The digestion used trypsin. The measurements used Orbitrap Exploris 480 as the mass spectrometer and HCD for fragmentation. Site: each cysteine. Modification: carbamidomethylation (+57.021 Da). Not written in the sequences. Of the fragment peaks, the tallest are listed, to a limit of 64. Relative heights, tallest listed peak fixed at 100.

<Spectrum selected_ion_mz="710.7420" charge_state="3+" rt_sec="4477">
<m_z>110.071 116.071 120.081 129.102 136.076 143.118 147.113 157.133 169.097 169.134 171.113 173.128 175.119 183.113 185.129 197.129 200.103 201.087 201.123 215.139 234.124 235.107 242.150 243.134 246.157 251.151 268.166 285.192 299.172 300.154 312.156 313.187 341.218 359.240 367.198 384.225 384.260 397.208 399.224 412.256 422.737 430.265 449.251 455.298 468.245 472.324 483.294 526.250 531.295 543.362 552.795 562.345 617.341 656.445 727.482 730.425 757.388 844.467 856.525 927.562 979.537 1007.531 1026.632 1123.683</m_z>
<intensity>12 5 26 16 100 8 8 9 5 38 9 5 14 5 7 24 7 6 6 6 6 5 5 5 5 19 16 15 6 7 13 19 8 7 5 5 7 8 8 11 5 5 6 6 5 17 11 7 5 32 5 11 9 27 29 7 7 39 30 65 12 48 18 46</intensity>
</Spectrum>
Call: LHPTPALGGYPVAEALAIIAR
ID confidence: 0.99
Modifications: none; Calculated mass: 2129.1997 Da; Precursor error: +2.1 ppm; Residues the ladder does not order: L1-H2, P3-T4, P5-A6
Peak labels: 110.071: immonium H | 136.076: immonium Y | 143.118: internal LG-CO | 157.133: internal AL-CO | 169.097: internal PA | 169.134: internal PV-CO | 171.113: internal LG | 175.119: y(1) | 185.129: internal AL | 197.129: internal PV | 201.087: internal AE | 242.150: internal ALG | 246.157: y(2) | 251.151: b(2) | 268.166: internal PVA | 299.172: internal ALGG | 300.154: internal VAE | 359.240: y(3) | 367.198: internal PTPA | 397.208: internal PVAE | 422.737: b(9)²⁺ | 449.251: b(4) | 455.298: y(4)-NH3 | 468.245: internal PVAEA | 472.324: y(4) | 543.362: y(5) | 552.795: b(11)²⁺ | 562.345: y(11)²⁺ | 617.341: b(6) | 656.445: y(6) | 727.482: y(7) | 730.425: b(7) | 844.467: b(9) | 856.525: y(8) | 927.562: y(9) | 979.537: a(10) | 1007.531: b(10) | 1026.632: y(10) | 1123.683: y(11)